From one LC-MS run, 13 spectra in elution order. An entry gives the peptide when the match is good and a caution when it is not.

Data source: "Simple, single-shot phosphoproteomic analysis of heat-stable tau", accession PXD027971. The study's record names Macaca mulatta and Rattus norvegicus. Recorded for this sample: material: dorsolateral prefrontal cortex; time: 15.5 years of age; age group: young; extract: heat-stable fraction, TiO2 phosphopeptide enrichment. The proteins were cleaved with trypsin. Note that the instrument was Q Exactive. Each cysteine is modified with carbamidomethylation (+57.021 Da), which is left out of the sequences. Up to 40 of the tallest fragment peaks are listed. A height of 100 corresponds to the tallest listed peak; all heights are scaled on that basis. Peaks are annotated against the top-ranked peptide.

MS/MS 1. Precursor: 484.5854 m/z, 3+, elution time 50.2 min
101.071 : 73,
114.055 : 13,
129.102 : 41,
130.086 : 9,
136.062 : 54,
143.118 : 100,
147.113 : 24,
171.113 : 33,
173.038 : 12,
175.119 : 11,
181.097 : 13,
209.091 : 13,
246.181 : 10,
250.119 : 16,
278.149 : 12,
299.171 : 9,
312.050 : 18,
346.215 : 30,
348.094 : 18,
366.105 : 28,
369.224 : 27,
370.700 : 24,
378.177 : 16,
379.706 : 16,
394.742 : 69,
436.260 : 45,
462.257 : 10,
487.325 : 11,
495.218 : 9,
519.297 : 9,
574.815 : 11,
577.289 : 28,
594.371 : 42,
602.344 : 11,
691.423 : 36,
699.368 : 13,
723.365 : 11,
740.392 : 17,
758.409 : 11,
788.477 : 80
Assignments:
y(1) +R	175.119
y(3) +PP	369.224
y(5) +PK	594.371
y(6) +P	691.423
y(6) 2+	346.215
y(7) +P	788.477
y(7) 2+	394.742
y(10) 2+ +PST[Phospho]	577.289
b(2) +GL	171.113
b(3) +Q	299.171
y(8)-H3PO4 2+	436.260
a(2)	143.118
int. PST[Phospho]-H2O	348.094
int. PST[Phospho]	366.105
imm(Q)	101.071
ID: GLQPST[Phospho]PPPKPPR
Certainty: fairly confident, 95%
Not ruled out: GLQPS[Phospho]TPPPKPPR, doubtful, 5%
PTMs: phosphorylation on T6
Molecular formula: C62H103N18O20P
Theoretical neutral mass: 1450.7334 Da
Intensity explained: 61%

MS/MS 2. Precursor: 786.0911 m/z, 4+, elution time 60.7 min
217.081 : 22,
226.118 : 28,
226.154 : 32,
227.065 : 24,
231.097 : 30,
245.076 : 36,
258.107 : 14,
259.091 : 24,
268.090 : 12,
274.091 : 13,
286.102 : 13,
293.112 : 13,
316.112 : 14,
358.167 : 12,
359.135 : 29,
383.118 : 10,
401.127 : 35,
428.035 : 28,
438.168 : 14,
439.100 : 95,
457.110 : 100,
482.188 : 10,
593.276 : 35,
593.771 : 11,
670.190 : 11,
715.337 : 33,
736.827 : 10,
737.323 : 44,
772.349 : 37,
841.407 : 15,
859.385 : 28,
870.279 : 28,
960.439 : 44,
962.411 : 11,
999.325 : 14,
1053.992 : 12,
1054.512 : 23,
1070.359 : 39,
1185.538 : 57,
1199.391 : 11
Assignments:
y(6)	715.337
y(6) 2+	358.167
y(7) +G	772.349
y(8) +S	859.385
y(9) +T	960.439
y(11) +PQ	1185.538
y(11) 2+	593.276
y(16) 2+	841.407
y(20) 2+	1053.992
b(3)-H3PO4	286.102
b(4)-H3PO4	401.127
int. DGQH	438.168
ID: SS[Phospho]EDVDGQHPAQEEAPKAPQTSGPEAENR
Certainty: tentative, 50%
Not ruled out: S[Phospho]SEDVDGQHPAQEEAPKAPQTSGPEAENR, tentative, 40%

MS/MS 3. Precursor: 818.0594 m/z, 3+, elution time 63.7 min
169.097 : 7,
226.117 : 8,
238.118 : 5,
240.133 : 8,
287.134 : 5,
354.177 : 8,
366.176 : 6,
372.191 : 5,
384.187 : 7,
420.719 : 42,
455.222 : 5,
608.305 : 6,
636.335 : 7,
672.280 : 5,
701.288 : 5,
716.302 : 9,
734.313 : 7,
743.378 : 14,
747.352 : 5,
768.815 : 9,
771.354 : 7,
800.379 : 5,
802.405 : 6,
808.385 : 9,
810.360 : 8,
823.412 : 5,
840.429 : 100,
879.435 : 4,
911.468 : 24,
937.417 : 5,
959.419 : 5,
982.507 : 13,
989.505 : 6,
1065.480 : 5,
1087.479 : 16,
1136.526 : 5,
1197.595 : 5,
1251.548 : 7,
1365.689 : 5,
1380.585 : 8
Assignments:
y(7)	743.378
y(7) 2+	372.191
y(8) +P	840.429
y(8) 2+	420.719
y(9) +A	911.468
y(10) +A	982.507
y(12) +SQ	1197.595
y(14) +PA	1365.689
b(7)	734.313
b(9) +PQ	959.419
b(10) +Q	1087.479
y(8)-NH3	823.412
y(16)-H2O 2+	802.405
b(7)-H3PO4	636.335
b(7)-H2O	716.302
b(10)-H3PO4	989.505
int. AP	169.097
int. PQ	226.117
int. AAP	240.133
int. ASQ	287.134
int. PQQ	354.177
int. SAPQ	384.187
int. PASQA	455.222
ID: LPSPT[Phospho]SAPQQPASQAAPPTQGQGR
Certainty: tentative, 40%
Not ruled out: LPSPTS[Phospho]APQQPASQAAPPTQGQGR, doubtful, 30%; LPS[Phospho]PTSAPQQPASQAAPPTQGQGR, doubtful, 20%

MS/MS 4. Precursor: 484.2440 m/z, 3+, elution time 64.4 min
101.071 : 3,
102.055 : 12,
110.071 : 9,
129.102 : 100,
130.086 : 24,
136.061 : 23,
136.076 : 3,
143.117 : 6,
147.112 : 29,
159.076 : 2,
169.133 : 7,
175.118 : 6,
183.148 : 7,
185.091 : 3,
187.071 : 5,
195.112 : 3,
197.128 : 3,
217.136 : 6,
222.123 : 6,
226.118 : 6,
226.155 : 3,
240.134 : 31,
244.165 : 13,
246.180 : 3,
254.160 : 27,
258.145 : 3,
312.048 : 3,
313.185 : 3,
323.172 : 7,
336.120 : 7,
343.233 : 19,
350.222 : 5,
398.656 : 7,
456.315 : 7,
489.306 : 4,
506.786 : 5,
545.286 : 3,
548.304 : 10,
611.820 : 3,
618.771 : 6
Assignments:
y(1) +K	147.112
y(2) +V	246.180
y(3) +P	343.233
y(4) +L	456.315
y(6) 2+ +DK	350.222
y(9) 2+ +PSE	506.786
b(2) +EK	258.145
y(1)-H2O	129.102
y(1)-NH3	130.086
y(10)-H3PO4 2+	548.304
b(2)-H2O	240.134
a(1)	102.055
ID: EKT[Phospho]PSEDKLPVK
Certainty: confident, 98%
Not ruled out: none
PTMs: phosphorylation on T3
Molecular formula: C60H104N15O24P
Theoretical neutral mass: 1449.7116 Da
Intensity explained: 58%

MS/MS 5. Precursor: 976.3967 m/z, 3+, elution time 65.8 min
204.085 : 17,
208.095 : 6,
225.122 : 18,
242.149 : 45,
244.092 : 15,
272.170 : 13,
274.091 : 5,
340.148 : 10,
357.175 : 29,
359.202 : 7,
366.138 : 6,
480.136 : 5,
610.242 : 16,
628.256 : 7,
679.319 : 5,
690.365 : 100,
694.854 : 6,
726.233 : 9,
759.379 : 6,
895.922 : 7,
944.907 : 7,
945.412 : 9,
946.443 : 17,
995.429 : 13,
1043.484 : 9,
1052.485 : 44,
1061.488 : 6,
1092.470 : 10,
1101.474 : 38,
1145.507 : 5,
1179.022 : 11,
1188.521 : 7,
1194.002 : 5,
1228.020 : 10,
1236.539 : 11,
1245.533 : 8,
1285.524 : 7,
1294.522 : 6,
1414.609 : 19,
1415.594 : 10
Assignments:
y(2) +PR	272.170
y(3) +S	359.202
y(6) +PPH	690.365
y(12) 2+	679.319
y(17) 2+	944.907
y(18) 2+ +T	995.429
y(20) 2+ +PD	1101.474
b(2) +LQ	242.149
b(3) +D	357.175
b(6) +S[Phospho]SD	726.233
y(7)-H3PO4	759.379
y(13)-H3PO4 2+	694.854
y(17)-H3PO4 2+	895.922
y(18)-H3PO4 2+	946.443
y(20)-H3PO4 2+	1052.485
y(20)-H2O 2+	1092.470
y(24)-H3PO4 2+	1294.522
b(2)-NH3	225.122
b(3)-NH3	340.148
b(6)-H3PO4	628.256
int. QD	244.092
y(17) 2+ iso1	945.412
ID: LQDS[Phospho]SDPDTGSEEEGSSRLS[Phospho]PPHSPR
Certainty: tentative, 45%
Not ruled out: LQDSS[Phospho]DPDTGSEEEGSSRLS[Phospho]PPHSPR, doubtful, 25%; LQDS[Phospho]SDPDTGSEEEGSS[Phospho]RLSPPHSPR, doubtful, 5%; LQDS[Phospho]SDPDTGSEEEGS[Phospho]SRLSPPHSPR, doubtful, 5%

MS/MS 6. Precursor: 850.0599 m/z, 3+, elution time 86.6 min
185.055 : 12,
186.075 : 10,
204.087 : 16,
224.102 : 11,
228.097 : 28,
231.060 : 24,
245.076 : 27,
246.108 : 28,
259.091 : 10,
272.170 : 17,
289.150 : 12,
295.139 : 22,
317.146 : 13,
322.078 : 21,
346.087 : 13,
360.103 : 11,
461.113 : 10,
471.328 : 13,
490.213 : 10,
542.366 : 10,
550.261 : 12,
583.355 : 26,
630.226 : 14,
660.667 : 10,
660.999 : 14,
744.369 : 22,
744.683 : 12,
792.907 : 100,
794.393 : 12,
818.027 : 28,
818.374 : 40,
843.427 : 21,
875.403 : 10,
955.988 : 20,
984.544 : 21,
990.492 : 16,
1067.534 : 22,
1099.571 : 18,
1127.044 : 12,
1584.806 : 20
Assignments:
y(2) +PR	272.170
y(5) +PLT	583.355
y(10)	984.544
y(11) +D	1099.571
y(16)	1584.806
y(16) 2+	792.907
y(17) 2+ +T	843.427
y(19) 2+ +PQ	955.988
b(3) +TSG	246.108
b(4) +A	317.146
y(20)-H3PO4 2+	990.492
y(22)-H3PO4 2+	1067.534
b(3)-H2O	228.097
a(4)	289.150
int. PGS[Phospho]	322.078
ID: TSGAPGS[Phospho]PQTPPGPHDSGGSLPLTPR
Certainty: fairly confident, 90%
Not ruled out: none
PTMs: phosphorylation on S7
Molecular formula: C105H167N32O40P
Theoretical neutral mass: 2547.1755 Da
Intensity explained: 50%

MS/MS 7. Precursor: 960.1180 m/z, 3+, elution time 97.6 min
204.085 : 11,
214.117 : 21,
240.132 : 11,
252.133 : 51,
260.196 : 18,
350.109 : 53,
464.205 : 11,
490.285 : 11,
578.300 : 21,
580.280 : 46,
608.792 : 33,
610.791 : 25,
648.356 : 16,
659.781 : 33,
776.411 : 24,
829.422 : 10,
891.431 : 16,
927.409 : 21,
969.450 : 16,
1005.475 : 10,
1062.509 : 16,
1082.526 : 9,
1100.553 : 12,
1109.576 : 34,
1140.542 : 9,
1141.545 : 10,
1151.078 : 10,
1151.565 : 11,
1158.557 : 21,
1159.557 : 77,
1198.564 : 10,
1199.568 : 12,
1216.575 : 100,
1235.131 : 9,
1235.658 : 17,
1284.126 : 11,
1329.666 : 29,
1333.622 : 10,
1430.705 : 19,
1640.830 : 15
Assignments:
y(2) +IK	260.196
y(4) +TE	490.285
y(6) +SA	648.356
y(7) +Q	776.411
y(8) +D	891.431
y(9) +N	1005.475
y(10) +G	1062.509
y(11) +P	1159.557
y(11) 2+	580.280
y(12) +G	1216.575
y(12) 2+	608.792
y(13) +I	1329.666
y(14) +T	1430.705
y(16) +PL	1640.830
y(22) 2+	1158.557
b(2) +NV	214.117
y(11)-H2O	1141.545
y(12)-H2O	1198.564
y(22)-H3PO4 2+	1109.576
y(25)-H3PO4 2+	1284.126
int. PAT[Phospho]	350.109
y(12)-H2O iso1	1199.568
ID: NVPAT[Phospho]PPRTGS[Phospho]PLTIGPGNDQSATEIK
Certainty: fairly confident, 90%
Not ruled out: NVPAT[Phospho]PPRT[Phospho]GSPLTIGPGNDQSATEIK, doubtful, 5%
PTMs: phosphorylation on T5 and phosphorylation on S11
Molecular formula: C116H194N34O47P2
Theoretical neutral mass: 2877.3311 Da
Intensity explained: 67%

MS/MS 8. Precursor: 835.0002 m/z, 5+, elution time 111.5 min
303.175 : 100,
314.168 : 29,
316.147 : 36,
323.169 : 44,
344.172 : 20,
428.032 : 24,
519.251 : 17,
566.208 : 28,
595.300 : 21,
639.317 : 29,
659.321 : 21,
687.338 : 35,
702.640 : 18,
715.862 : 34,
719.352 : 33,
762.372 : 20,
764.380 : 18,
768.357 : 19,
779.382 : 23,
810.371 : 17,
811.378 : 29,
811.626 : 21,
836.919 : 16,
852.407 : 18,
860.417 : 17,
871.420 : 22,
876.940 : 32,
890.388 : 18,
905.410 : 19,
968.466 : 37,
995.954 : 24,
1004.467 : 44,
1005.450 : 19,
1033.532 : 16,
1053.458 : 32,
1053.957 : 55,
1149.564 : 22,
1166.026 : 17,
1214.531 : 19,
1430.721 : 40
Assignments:
y(2) +QR	303.175
y(4) +TD	519.251
y(6) +PA	687.338
y(6) 2+	344.172
y(8) +PS	871.420
y(9) +P	968.466
y(13) 2+	719.352
y(19) 2+	1053.458
y(19) 3+	702.640
y(21) 2+ +PQ	1166.026
y(22) 2+ +P	1214.531
b(3) +LEA	314.168
b(6) +PPS	595.300
b(8) +PS	779.382
b(21) 2+	1033.532
y(17)-H3PO4 2+	905.410
y(19)-H3PO4 2+	1004.467
int. PPQ	323.169
y(19) 2+ iso1	1053.957
ID: LEAPPSPSLGSGLGTEHLPPQPTESSS[Phospho]PERSPPSPATDQR
Certainty: tentative, 50%
Not ruled out: LEAPPSPSLGSGLGTEHLPPQPTES[Phospho]SSPERSPPSPATDQR, doubtful, 20%; LEAPPSPSLGSGLGTEHLPPQPTESS[Phospho]SPERSPPSPATDQR, doubtful, 15%

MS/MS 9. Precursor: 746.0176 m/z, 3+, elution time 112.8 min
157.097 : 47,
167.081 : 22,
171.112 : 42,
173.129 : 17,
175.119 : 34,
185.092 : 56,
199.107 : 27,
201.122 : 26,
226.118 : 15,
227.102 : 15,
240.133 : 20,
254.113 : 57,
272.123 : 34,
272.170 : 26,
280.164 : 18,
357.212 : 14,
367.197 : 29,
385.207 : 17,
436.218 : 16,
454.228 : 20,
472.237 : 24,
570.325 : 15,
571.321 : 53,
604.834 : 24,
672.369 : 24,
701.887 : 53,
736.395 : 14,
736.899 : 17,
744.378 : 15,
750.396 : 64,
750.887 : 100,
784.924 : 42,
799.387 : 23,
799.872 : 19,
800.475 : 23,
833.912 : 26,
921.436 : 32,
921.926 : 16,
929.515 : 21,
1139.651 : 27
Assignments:
y(1) +R	175.119
y(5)	571.321
y(6) +T	672.369
y(7) +K	800.475
y(8) +E	929.515
y(10) +PI	1139.651
y(10) 2+	570.325
y(13) 2+ +PPS[Phospho]	750.887
b(2) +SP	185.092
b(3) +S	272.123
b(4) +L	385.207
b(5) +S	472.237
y(11)-H3PO4 2+	604.834
y(13)-H3PO4 2+	701.887
y(15)-H3PO4 2+	833.912
b(2)-H2O	167.081
b(3)-H2O	254.113
b(4)-H2O	367.197
b(5)-H2O	454.228
a(2)	157.097
a(4)	357.212
int. LG	171.112
int. SL-CO	173.129
int. TP	199.107
int. SL	201.122
ID: SPSLSPS[Phospho]PPS[Phospho]PIEKTPLGER
Certainty: tentative, 50%
Not ruled out: SPSLSPS[Phospho]PPS[Phospho]PLEKTPLGER, tentative, 50%

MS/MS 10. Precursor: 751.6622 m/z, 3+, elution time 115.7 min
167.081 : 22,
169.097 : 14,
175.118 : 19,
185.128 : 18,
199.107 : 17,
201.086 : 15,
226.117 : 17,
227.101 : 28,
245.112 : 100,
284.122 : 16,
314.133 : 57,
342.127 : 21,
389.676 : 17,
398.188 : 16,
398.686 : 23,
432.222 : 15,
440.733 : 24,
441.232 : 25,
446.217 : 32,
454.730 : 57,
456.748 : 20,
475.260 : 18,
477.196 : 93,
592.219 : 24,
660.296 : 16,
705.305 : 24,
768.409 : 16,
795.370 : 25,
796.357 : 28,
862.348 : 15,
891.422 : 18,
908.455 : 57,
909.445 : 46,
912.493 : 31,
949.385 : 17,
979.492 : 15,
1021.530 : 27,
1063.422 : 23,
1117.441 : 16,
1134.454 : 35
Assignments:
y(2) +PE	245.112
b(7)	795.370
b(7) 2+	398.188
b(8) +L	908.455
b(8) 2+	454.730
b(9) +I	1021.530
y(2)-H2O	227.101
y(3)-H3PO4	314.133
y(4)-H3PO4	477.196
y(5)-H3PO4	592.219
y(6)-H3PO4	705.305
y(9)-H3PO4	1063.422
y(10)-H3PO4	1134.454
b(7)-NH3 2+	389.676
b(8)-NH3	891.422
b(8)-NH3 2+	446.217
int. AL	185.128
int. EA	201.086
ID: HKQNSEALIANDELDYS[Phospho]PE
Certainty: confident, 99%
Not ruled out: none
PTMs: phosphorylation on S17
Molecular formula: C92H142N25O39P
Theoretical neutral mass: 2251.9634 Da
Intensity explained: 60%

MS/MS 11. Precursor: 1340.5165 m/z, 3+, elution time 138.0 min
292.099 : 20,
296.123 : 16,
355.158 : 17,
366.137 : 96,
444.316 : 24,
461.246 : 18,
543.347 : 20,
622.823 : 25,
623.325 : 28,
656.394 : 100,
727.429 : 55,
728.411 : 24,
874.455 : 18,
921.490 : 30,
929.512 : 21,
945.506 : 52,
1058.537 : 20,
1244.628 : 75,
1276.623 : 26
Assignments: nothing assigned
ID: no reliable match

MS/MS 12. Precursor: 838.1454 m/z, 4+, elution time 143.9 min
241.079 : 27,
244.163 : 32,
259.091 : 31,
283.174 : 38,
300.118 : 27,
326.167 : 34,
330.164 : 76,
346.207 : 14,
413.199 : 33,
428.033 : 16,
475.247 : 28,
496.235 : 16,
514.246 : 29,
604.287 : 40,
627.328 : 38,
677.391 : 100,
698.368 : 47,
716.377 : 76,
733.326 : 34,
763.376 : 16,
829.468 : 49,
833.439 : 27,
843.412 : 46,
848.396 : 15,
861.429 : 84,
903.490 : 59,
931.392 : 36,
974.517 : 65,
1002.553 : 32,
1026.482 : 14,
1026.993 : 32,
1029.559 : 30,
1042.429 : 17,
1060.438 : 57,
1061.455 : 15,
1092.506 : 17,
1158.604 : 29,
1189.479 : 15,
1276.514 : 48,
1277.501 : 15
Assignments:
y(3) +QAK	346.207
y(4) +E	475.247
y(5) +E	604.287
y(6) +E	733.326
b(5)	514.246
b(6) +I	627.328
b(7) +A	698.368
b(8) +Y	861.429
b(9) +I	974.517
y(8)-H3PO4	931.392
y(9)-H3PO4	1060.438
y(10)-H3PO4	1189.479
y(11)-H3PO4	1276.514
b(5)-H2O	496.235
b(8)-H2O	843.412
int. EE-H2O	241.079
int. EE	259.091
int. PGK	283.174
int. PDS	300.118
int. PEV	326.167
int. PDSL	413.199
ID: TPDSLIAYIPGKPSPIPEVSEES[Phospho]EEEEQAK
Certainty: fairly confident, 90%
Not ruled out: none
PTMs: phosphorylation on S23
Molecular formula: C143H226N33O57P
Theoretical neutral mass: 3348.5538 Da
Intensity explained: 54%

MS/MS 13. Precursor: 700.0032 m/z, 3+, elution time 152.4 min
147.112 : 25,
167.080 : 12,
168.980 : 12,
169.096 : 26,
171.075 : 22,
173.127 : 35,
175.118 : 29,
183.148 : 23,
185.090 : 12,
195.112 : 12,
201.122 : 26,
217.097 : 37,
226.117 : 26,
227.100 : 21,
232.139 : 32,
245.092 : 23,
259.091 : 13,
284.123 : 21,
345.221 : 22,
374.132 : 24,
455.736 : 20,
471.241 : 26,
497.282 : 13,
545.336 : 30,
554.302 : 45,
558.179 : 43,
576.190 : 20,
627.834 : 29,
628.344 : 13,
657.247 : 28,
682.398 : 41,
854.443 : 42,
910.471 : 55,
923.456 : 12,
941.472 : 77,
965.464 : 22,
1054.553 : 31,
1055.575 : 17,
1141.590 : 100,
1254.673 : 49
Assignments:
y(1) +R	175.118
y(2) +G	232.139
y(3) +I	345.221
y(5) +SI	545.336
y(6) +H	682.398
y(8) +GD	854.443
y(9) +S	941.472
y(9) 2+	471.241
y(10) +L	1054.553
y(11) +S	1141.590
y(12) +I	1254.673
y(12) 2+	627.834
y(9)-H2O	923.456
b(2)-H3PO4	169.096
int. IS-CO	173.127
int. IS	201.122
ID: VS[Phospho]FEDSVISLSGDHSIIGR
Certainty: fairly confident, 90%
Not ruled out: VSFEDS[Phospho]VISLSGDHSIIGR, doubtful, 5%
PTMs: phosphorylation on S2
Molecular formula: C87H141N24O34P
Theoretical neutral mass: 2096.9780 Da
Intensity explained: 52%